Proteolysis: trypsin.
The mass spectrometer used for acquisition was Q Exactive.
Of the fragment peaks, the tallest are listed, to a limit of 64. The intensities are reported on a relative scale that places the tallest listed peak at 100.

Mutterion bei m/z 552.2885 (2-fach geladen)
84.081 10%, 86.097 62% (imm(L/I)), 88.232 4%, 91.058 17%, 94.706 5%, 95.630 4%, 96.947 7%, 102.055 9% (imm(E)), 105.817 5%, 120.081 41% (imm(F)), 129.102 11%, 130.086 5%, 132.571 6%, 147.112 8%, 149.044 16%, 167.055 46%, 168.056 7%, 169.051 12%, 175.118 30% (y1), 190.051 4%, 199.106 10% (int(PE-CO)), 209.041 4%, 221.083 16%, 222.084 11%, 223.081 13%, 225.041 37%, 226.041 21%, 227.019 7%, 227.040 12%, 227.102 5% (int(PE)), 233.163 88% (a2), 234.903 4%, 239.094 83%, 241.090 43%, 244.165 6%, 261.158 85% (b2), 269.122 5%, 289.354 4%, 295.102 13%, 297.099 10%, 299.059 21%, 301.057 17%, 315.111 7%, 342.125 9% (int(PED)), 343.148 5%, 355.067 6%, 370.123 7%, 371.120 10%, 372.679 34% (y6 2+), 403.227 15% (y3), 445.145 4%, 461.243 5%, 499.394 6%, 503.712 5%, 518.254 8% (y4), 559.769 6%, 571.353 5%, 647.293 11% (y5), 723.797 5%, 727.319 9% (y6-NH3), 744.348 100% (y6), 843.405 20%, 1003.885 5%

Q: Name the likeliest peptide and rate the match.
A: LFVPEDVER, 0.99

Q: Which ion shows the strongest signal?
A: m/z 744.348 corresponds to y6, i.e. the last 6 residues (PEDVER), charge 1+.